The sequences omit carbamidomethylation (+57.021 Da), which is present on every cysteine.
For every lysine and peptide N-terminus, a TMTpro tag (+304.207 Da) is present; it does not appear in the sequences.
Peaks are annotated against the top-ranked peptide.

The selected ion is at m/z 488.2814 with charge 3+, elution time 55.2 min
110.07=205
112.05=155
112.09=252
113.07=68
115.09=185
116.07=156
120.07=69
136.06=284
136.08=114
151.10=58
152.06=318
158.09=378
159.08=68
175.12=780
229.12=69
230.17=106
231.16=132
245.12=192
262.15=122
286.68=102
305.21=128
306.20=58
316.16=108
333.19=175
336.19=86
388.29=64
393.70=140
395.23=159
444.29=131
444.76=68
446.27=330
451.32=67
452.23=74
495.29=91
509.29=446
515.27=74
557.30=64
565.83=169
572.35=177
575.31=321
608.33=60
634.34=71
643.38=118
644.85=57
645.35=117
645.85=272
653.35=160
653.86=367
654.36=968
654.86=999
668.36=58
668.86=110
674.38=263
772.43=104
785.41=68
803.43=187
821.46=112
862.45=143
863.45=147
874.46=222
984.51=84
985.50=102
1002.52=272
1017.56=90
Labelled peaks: 175.12 is y1 | 509.29 is b6++ | 158.09 is y1-NH3 | 446.27 is y4 | 575.31 is y5 | 1002.52 is y9 | 674.38 is y6 | 112.09 is imm. R-NH3 | 874.46 is y8 | 245.12 is y2-NH3 | 803.43 is y7 | 572.35 is b2-NH3 | 333.19 is y3 | 565.83 is b7++ | 395.23 is b4++ | 393.70 is y7-NH3++ | 231.16 is b1++ | 305.21 is cleaved tag | 262.15 is y2 | 643.38 is b3-NH3 | 316.16 is y3-NH3 | 772.43 is b4-NH3 | 286.68 is b2-NH3++ | 985.50 is y9-NH3 | 1017.56 is b6 | 984.51 is y9-H2O | 229.12 is EV internal | 444.76 is b5++ | 785.41 is y7-H2O | 159.08 is AS internal | 557.30 is y5-H2O
What it could be: {"RQAEVELASR": "99%"}
Chemical formula: C55[13C]7H108N18[15N]2O20 | Calculated mass: 1461.8224 Da | Mass error: -0.0 ppm | Share of listed intensity explained: 50% | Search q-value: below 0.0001 | Protein match: Plectin (PLEC, Q15149) | Position in protein: 1648-1657 | Taxon: Homo sapiens | Measured neutral mass: 1461.822 Da

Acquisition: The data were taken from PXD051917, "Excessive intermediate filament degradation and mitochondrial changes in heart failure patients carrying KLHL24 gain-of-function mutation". Organism: Homo sapiens. Protein digestion was performed with trypsin. Acquisition details: instrument Orbitrap Exploris 480, fragmentation HCD.